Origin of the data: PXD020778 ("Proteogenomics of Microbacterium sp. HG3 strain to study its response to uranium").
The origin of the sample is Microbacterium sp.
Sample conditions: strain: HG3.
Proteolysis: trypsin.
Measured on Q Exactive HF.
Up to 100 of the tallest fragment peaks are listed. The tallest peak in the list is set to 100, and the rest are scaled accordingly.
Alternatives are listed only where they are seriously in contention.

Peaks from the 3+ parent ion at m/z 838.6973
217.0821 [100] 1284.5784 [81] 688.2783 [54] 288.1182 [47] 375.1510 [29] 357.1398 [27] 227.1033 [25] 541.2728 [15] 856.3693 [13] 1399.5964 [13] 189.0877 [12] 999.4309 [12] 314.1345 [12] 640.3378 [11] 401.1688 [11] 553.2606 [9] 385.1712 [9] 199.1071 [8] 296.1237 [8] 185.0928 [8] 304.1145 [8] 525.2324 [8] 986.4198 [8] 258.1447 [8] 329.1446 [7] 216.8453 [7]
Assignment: TDASPAPESASTDPSTDEDVHEQK
ID confidence: probable, 90%
Other possibilities: -
Chemical formula: C101H156N28O47; Calculated monoisotopic mass: 2513.0678 Da; Precursor mass error: +0.9 ppm; Cleavages seen: 10 of 23; Measured neutral mass: 2513.070 Da; Residues the ladder does not order: T1-D2, P5-A6, P7-S9, A10-T12, P14-T16, D17-D19, H21-K24
Interpreted peaks:
- internal SP, 185.0928
- a2, 189.0877
- internal PE-CO, 199.1071
- b2, 217.0821
- internal PE, 227.1033
- y2-NH3, 258.1447
- b3, 288.1182
- internal PES-H2O, 296.1237
- internal STD, 304.1145
- internal PES, 314.1345
- b4-H2O, 357.1398
- b4, 375.1510
- internal APES, 385.1712
- internal STDP, 401.1688
- b6-H2O, 525.2324
- y4, 541.2728
- internal PAPESA, 553.2606
- y5, 640.3378
- b9, 856.3693
- y18++, 986.4198
- y8, 999.4309
- y11, 1284.5784
- y12, 1399.5964